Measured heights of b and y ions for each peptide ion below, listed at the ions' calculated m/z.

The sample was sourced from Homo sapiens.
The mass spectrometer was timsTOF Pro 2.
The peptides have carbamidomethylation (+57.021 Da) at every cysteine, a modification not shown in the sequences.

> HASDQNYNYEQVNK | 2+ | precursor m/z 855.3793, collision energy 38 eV
- 261.156/256 y2
- 360.224/698 y3
- 488.283/1000 y4
- 617.325/233 y5
- 653.264/582 b6
- 816.327/558 b7
- 894.432/488 y7
- 930.370/233 b8
- 1350.535/558 b11
- 1414.623/233 y11

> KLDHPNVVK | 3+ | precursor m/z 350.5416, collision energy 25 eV
- 246.181/671 y2
- 278.676/526 y5²⁺
- 345.250/631 y3
- 353.188/540 b6²⁺
- 357.213/487 b3
- 459.293/447 y4
- 494.272/750 b4
- 556.345/1000 y5
- 693.404/540 y6
- 705.368/500 b6

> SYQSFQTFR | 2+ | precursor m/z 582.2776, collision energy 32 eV
- 251.103/408 b2
- 322.187/338 y2
- 379.161/556 b3
- 423.235/683 y3
- 466.193/268 b4
- 551.294/465 y4
- 613.262/77 b5
- 698.362/275 y5
- 741.320/268 b6
- 785.394/1000 y6
- 913.453/810 y7
- 1076.516/246 y8

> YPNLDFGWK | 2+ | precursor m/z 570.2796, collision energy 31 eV
- 261.123/551 b2
- 333.192/372 y2
- 375.166/744 b3
- 390.214/718 y3
- 488.250/295 b4
- 537.282/756 y4
- 603.277/539 b5
- 652.309/769 y5
- 765.393/654 y6
- 807.367/333 b7
- 879.436/1000 y7
- 976.489/410 y8

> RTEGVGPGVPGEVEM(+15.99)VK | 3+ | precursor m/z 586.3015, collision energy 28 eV
- 377.696/353 b8²⁺
- 393.217/559 y3
- 444.220/309 b4
- 452.726/1000 y8²⁺
- 502.260/529 y9²⁺
- 522.259/544 y4
- 543.289/485 b5
- 600.310/559 b6
- 750.370/162 y6
- 750.374/382 y15²⁺
- 754.384/147 b8
- 807.392/471 y7
- 853.453/721 b9
- 904.444/824 y8

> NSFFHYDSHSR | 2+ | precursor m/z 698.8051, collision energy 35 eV
- 349.151/335 b3
- 399.210/70 y3
- 486.242/253 y4
- 496.219/70 b4
- 601.269/171 y5
- 633.278/1000 b5
- 764.332/234 y6
- 796.341/139 b6
- 901.391/297 y7
- 998.400/139 b8